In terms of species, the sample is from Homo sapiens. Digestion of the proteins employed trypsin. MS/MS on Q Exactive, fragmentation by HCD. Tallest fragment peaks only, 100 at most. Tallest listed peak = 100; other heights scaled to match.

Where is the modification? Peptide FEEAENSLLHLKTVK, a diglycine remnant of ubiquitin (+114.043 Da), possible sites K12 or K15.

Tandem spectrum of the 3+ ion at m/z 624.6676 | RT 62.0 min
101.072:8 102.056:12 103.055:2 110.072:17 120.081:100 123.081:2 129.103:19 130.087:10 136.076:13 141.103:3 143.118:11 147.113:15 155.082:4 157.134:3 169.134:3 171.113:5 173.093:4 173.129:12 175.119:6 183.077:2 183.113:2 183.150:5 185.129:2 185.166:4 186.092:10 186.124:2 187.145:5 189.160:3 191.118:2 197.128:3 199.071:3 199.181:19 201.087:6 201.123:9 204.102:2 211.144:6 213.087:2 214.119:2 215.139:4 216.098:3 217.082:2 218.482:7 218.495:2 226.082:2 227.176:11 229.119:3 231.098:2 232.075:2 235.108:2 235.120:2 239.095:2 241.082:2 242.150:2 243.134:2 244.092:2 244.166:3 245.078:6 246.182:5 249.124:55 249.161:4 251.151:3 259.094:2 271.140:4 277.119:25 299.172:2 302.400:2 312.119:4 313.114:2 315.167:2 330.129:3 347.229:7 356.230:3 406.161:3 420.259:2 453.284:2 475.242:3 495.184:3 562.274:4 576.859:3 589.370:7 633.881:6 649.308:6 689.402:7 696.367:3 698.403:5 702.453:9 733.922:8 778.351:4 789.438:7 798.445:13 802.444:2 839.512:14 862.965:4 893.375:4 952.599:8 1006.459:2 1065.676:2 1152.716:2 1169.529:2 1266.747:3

The site of modification is K12; the peptide is FEEAENSLLHLK(gg)TVK. Ion evidence (y1 at 147.113, y2 at 246.182 and y3 at 347.229) fits K12, not K15.

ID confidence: 99%
Identified fragments: 102.056 = imm. E; 110.072 = imm. H; 120.081 = imm. F; 129.103 = y1-H2O; 130.087 = y1-NH3; 147.113 = y1; 173.093 = internal EA-CO; 173.129 = internal SL-CO; 183.077 = internal EA-H2O; 183.113 = internal SL-H2O; 199.181 = internal LL-CO; 201.087 = internal EA; 201.123 = internal SL; 216.098 = internal EN-CO; 226.082 = internal EN-H2O; 227.176 = internal LL; 231.098 = internal EE-CO; 241.082 = internal EE-H2O; 244.092 = internal EN; 246.182 = y2; 249.124 = a2; 251.151 = internal LH; 259.094 = internal EE; 277.119 = b2; 312.119 = internal EEA-H2O; 315.167 = internal NSL; 330.129 = internal EEA; 347.229 = y3; 356.230 = internal LK(gg); 406.161 = b3; 420.259 = y6^2; 576.859 = y9^2; 589.370 = y4; 633.881 = y10^2; 689.402 = y11-H2O^2; 698.403 = y11^2; 702.453 = y5; 733.922 = y12^2; 789.438 = y13-H2O^2; 798.445 = y13^2; 839.512 = y6; 862.965 = y14^2; 952.599 = y7; 1065.676 = y8; 1152.716 = y9; 1266.747 = y10